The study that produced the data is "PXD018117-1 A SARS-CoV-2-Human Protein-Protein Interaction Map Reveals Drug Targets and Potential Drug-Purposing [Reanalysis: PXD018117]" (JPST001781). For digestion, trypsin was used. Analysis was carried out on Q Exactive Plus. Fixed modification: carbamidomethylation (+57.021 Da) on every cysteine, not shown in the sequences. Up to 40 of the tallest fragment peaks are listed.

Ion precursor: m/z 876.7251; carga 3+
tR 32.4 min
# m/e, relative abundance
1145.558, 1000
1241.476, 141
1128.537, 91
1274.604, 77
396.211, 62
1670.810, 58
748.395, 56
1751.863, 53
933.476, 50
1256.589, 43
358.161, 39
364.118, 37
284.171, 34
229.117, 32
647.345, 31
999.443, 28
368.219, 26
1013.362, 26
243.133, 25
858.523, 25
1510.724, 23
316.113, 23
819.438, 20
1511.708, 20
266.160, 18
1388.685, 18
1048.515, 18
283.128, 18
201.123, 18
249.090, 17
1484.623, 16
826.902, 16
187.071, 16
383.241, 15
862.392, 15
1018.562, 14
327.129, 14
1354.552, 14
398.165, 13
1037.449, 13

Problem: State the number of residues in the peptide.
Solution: 22 amino acid residues.

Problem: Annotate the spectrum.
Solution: 284.171 [y2 +HK], 383.241 [y3 +V], 647.345 [y5 +TY], 748.395 [y6 +T], 819.438 [y7 +A], 933.476 [y8 +N], 1048.515 [y9 +D], 1145.558 [y10 +P], 1274.604 [y11 +E], 187.071 [b2 +AD], 316.113 [b3 +E], 1013.362 [b8], 1241.476 [b10 +ID], 1354.552 [b11 +L], 266.160 [y2-18], 1128.537 [y10-17], 1256.589 [y11-18], 201.123 [internal ID-28], 229.117 [internal ID], 243.133 [internal LE], 327.129 [internal PDN], 358.161 [internal DLE], 398.165 [internal PDNA]

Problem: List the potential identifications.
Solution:
  ADEMYDKCIDLEPDNATTYVHK (99%)

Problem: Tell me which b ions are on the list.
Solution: b2, b3, b8, b10 and b11.